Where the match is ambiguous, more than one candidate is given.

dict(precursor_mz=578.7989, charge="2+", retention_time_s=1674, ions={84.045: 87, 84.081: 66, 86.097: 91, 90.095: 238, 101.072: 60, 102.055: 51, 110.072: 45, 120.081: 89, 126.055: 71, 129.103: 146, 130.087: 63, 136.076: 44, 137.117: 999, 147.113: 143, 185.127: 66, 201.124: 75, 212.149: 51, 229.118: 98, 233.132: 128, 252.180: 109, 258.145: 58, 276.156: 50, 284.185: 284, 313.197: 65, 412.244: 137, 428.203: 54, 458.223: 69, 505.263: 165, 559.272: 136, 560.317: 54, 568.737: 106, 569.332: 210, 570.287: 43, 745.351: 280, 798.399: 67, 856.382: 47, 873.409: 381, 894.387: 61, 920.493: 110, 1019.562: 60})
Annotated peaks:
m/z 185.127: y1 +R[Label:13C(6)15N(4)]
m/z 458.223: y4 +GSE
m/z 559.272: y5 +T
m/z 745.351: y6 +W
m/z 873.409: y7 +Q
m/z 505.263: y8^2 +K[Label:13C(6)15N(2)]
m/z 284.185: b2 +FK[Label:13C(6)15N(2)]
m/z 412.244: b3 +Q
m/z 856.382: y7-17
m/z 428.203: y7-18^2
m/z 570.287: precursor-17^2
m/z 84.045: imm. E-18
m/z 101.072: imm. Q
m/z 102.055: imm. E
m/z 120.081: imm. F
Peptide call: FK[Label:13C(6)15N(2)]QWTGSER[Label:13C(6)15N(4)] 99%
Molecular formula: C39[13C]12H75N9[15N]6O15
Precursor mass error: +3.5 ppm
Precursor neutral mass: 1155.583 Da
Order not shown by the fragments: G6-E8

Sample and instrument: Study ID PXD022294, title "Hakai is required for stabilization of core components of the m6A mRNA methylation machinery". Taxonomy: Drosophila melanogaster. Sample details: strain: S2R+; material: cells; silac mix: Hakai knockdown (heavy) vs lacZ control knockdown (light), forward. Digested with trypsin. Recorded with HCD fragmentation (instrument: Q Exactive Plus).